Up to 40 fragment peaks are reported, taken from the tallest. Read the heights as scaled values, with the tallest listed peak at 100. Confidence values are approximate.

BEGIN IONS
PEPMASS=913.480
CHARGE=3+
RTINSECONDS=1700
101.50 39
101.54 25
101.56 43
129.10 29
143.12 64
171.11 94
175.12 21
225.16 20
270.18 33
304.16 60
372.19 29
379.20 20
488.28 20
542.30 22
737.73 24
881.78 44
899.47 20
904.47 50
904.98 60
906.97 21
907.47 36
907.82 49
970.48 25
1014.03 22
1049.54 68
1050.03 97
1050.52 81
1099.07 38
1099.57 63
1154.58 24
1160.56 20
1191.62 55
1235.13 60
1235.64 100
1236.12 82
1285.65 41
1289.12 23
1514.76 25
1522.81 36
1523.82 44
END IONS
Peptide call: AVVSGQVADVQAVTDKTVNQYSVTMK
Certainty: fairly high, 90%
Mods: none
Elemental formula: C117H196N32O41S
Calculated mass: 2737.3956 Da
Protein: ATP-dependent zinc metalloprotease FtsH (ftsH, A0A8S0W6J9)
Precursor neutral mass: 2737.418 Da
Stretches of unproven order: A1-V2, G5-Q6, D9-V10, Q11-V13, T14-V18, N19-V23, T24-K26
Fragment matches: {"171.11": "b2", "1049.54": "y19++", "143.12": "a2", "1099.57": "y20++ M+1", "1235.13": "y23++", "1191.62": "y22++", "1099.07": "y20++", "907.47": "prec-H2O+++", "270.18": "b3", "129.10": "y1-H2O", "372.19": "internal VSGQ", "970.48": "y8", "1514.76": "y13", "1154.58": "y21-NH3++", "1014.03": "y18++", "542.30": "b6", "906.97": "y16++", "379.20": "y3"}

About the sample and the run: Source organism: Acididesulfobacillus acetoxydans. The sample: strain: DSM 29876; material: cells; medium: anoxic basal medium with glycerol and yeast extract; time: mid-exponential phase; treatment: nitrate as electron acceptor (20 mM nitrate). enzyme=trypsin. Note that the data were acquired on Orbitrap Exploris 480 with HCD fragmentation.